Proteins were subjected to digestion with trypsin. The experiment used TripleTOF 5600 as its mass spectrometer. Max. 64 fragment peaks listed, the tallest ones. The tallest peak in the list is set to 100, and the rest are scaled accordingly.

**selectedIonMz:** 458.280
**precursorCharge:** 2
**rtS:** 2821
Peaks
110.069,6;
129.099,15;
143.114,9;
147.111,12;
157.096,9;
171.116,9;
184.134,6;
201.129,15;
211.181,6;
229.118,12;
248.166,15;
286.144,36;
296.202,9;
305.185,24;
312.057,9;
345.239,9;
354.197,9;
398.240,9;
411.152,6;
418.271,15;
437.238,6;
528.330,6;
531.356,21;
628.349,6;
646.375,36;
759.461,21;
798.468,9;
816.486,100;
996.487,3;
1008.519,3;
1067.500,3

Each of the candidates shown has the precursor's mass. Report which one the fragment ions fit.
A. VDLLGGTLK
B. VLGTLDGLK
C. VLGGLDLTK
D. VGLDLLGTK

Choice D, VGLDLLGTK. Matched b and y fragment ions: 3 for A, 3 for B, 3 for C and 8 for D.

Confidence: 99%
Assignments:
- y1, 147.111
- b2, 157.096
- int(LD), 229.118
- y3, 305.185
- y4, 418.271
- y5, 531.356
- y6, 646.375
- y7, 759.461
- y8-H2O, 798.468
- y8, 816.486